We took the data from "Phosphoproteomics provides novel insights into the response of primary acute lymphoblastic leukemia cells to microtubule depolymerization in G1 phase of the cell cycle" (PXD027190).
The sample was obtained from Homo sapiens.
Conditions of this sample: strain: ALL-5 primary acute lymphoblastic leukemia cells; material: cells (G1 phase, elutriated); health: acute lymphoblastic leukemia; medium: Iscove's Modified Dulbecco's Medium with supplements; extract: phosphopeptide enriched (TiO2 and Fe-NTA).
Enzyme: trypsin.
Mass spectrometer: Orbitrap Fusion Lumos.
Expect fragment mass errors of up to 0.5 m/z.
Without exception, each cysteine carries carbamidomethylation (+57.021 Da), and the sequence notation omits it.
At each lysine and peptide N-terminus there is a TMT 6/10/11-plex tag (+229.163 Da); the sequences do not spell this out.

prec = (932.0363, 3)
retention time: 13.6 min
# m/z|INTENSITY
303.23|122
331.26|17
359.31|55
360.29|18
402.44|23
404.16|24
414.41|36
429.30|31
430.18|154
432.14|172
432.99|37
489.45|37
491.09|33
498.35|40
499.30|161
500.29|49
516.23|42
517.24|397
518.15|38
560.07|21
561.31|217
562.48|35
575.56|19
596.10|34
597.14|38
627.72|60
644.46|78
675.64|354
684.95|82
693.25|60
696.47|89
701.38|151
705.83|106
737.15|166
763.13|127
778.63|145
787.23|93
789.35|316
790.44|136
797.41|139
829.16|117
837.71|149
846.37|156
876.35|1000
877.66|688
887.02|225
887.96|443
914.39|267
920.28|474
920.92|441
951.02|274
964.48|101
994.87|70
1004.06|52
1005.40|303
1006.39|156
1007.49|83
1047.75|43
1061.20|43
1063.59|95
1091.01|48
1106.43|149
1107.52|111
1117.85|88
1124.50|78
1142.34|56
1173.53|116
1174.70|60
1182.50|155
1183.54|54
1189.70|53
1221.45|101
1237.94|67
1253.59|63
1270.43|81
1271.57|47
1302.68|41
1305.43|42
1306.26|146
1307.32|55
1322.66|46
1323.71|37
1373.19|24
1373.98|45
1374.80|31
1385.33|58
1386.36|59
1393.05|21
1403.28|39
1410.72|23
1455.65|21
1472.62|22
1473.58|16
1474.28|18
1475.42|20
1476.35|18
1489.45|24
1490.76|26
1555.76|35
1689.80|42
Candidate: EASPSNS[Phospho]CQDSTDTESNNEEQR, probability 0.40; alternatively EASPS[Phospho]NSCQDSTDTESNNEEQR, probability 0.35; alternatively EAS[Phospho]PSNSCQDSTDTESNNEEQR, probability 0.25
Localization is not certain.
Interpreted peaks for the leading candidate:
ion	m/z
y2	303.23
y3	432.14
y4	561.31
y6	789.35
y7	876.35
y8	1005.40
y9	1106.43
y10	1221.45
y11	1322.66
y13++	763.13
b1	359.31
b2	430.18
b3	517.24
b5	701.38
b8	1142.34
b9	1270.43
b11	1472.62
b11++	737.15
b12++	787.23
b18++	1117.85
y12-H2O++	696.47
b3-H2O	499.30
b6-H2O	797.41
b8-H2O	1124.50
b14-H3PO4++	846.37
b15-H2O++	951.02
a1	331.26
b1 isotope	360.29
y3 isotope	432.99
b3-H2O isotope	500.29
b3 isotope	518.15
y4 isotope	562.48
y6 isotope	790.44
y8 isotope	1006.39
y9 isotope	1107.52
b9 isotope	1271.57
y11 isotope	1323.71
b11 isotope	1473.58